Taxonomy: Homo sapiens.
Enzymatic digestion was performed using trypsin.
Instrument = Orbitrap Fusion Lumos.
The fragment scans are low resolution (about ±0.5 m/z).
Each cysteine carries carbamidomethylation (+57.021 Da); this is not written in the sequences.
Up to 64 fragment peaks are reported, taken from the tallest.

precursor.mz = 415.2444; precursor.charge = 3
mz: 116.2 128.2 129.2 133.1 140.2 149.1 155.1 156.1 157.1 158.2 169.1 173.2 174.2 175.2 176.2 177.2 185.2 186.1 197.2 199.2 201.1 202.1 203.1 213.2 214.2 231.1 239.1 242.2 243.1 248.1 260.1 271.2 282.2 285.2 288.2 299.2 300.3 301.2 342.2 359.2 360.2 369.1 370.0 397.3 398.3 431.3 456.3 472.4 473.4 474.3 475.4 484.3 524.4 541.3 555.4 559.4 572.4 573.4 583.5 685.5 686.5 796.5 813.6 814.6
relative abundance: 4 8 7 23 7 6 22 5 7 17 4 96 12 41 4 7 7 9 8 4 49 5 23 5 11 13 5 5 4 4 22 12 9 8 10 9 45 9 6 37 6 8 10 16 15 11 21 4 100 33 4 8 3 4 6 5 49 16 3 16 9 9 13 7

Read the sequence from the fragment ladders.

The precursor sits at m/z 415.2444 with charge 3+, so the neutral mass is 1242.711 Da.

y-ion series, C-terminus onward, starting at 19.018 (water plus a proton):
y1 175.2: +156.2 = R
y2 288.2: +113.0 = L/I
y3 359.2: +71.0 = A
y4 473.4: +114.2 = N
y5 572.4: +99.0 = V
y6 685.5: +113.1 = L/I
y7 813.6: +128.1 = K/Q
MH+ exceeds the last y ion by 430.1, corresponding to residues left unassigned

b series, reading in from the N-terminus, initial value a proton (1.007):
b2 201.1: +200.1 = a mass that would fit A + E, or L/I + S, or T + V
b3 300.3: +99.2 = V
b4 431.3: +131.0 = M
b5 559.4: +128.1 = K/Q

These steps get as far as [200.1 Da]VM(K/Q)LVNALR, leaving the gaps open. L is written for L/I.

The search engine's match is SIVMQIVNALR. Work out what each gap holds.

Gap 200.1 -> SI (200.116)
Total: 1242.712 Da calculated, 1242.711 Da from the precursor.

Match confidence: secure
Ion assignments: 157.1 = y1-H2O; 158.2 = y1-NH3; 173.2 = a2; 175.2 = y1; 201.1 = b2; 271.2 = y2-NH3 or b5-H2O^2; 282.2 = b3-H2O; 288.2 = y2; 300.3 = b3; 342.2 = y3-NH3; 359.2 = y3; 360.2 = y3 13C; 431.3 = b4; 456.3 = y4-NH3; 473.4 = y4; 474.3 = y4 13C; 541.3 = b5-H2O; 555.4 = y5-NH3; 559.4 = b5; 572.4 = y5; 573.4 = y5 13C; 685.5 = y6; 686.5 = y6 13C; 796.5 = y7-NH3; 813.6 = y7; 814.6 = y7 13C